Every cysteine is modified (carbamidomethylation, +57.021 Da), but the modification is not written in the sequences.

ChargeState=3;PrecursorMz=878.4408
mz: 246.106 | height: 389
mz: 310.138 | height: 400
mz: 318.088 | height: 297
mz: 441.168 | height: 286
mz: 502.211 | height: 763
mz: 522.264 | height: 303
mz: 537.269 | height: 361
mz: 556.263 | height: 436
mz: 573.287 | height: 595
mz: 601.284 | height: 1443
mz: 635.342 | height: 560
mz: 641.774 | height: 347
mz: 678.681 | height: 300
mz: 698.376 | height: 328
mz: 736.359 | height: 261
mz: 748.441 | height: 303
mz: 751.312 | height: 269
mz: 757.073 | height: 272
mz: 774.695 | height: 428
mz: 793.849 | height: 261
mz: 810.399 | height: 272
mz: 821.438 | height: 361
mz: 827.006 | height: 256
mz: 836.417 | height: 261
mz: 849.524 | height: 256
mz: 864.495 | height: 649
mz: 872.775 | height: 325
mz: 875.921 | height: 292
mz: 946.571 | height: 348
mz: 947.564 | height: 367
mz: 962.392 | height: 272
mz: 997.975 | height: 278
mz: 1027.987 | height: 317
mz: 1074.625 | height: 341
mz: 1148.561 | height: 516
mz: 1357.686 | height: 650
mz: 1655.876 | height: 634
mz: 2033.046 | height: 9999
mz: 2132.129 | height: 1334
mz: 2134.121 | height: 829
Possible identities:
1) ADSDIVPPASTWVFPTLGIMHHNK | 0.50
Neutral mass: 2632.301 Da
Peak labels:
ion	m/z
a3	246.106
b5	502.211
a6	573.287
b6	601.284
y7	836.417
p-NH3+++	872.775
y18	2033.046
y19	2132.129

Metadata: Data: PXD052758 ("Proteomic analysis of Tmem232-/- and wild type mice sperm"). The analysed material came from Mus musculus. Recorded for this sample: material: sperm from caudal epididymis; time: 8 weeks old; multiplexed genotypes: Tmem232 knockout and wild type. Protein cleavage by trypsin. The instrument used was timsTOF Pro. Where isotope peaks gave a fragment's charge, it was converted to its singly charged m/z.